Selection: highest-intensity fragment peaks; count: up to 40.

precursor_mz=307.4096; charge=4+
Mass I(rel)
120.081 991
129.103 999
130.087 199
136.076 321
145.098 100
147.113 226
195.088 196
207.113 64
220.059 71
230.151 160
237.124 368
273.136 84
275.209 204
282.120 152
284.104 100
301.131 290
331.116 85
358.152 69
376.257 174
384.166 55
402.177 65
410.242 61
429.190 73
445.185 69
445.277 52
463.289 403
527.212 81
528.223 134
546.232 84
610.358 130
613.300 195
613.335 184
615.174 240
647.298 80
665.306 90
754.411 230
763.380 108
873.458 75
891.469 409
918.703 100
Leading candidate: ATYHGSFSTKK
How sure: 99%
Mods: none; Precursor mass error: +0.1 ppm; Bonds covered: 7 of 10; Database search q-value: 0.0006; Species: Homo sapiens
Ions assigned: 120.081 = immonium F; 129.103 = y1-H2O+; 130.087 = y1-NH3+; 136.076 = immonium Y; 145.098 = a2+; 147.113 = y1+; 195.088 = int HG; 230.151 = int TK; 273.136 = int YH-CO; 275.209 = y2+; 282.120 = int HGS; 301.131 = int YH; 358.152 = int YHG; 376.257 = y3+; 384.166 = int TYH-H2O; 402.177 = int TYH; 429.190 = int HGSF; 445.185 = int YHGS; 445.277 = y4-H2O+; 463.289 = y4+; 610.358 = y5+; 754.411 = y7+; 873.458 = y8-H2O+; 891.469 = y8+

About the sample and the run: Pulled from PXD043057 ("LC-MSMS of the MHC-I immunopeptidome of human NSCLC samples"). The sample under study is from Homo sapiens. Conditions of this sample: material: lung tumor tissue; clinical group: non-small cell lung carcinoma; extract: MHC class I immunoprecipitation (W6/32), eluted peptides. The experiment did not involve protease digestion of the sample. Measurements were performed with orbitrap as the instrument.